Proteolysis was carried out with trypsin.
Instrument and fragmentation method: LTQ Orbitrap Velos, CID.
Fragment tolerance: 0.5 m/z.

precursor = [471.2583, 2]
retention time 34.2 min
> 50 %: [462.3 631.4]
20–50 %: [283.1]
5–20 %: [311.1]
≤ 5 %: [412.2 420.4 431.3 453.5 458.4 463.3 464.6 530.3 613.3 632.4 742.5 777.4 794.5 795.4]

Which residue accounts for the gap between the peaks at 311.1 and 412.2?
The gap comes to 101.1. The residue that fits is threonine (T), residue mass 101.0.

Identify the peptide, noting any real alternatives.
FYTVNAVK
Estimated probability: 0.99

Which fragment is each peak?
- p-H2O++, 462.3
- y6, 631.4
- a2, 283.1
- b2, 311.1
- y5, 530.3
- y7, 794.5
- y6 isotope, 632.4
- b3, 412.2
- y4, 431.3

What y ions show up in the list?
y4, y5, y6 and y7.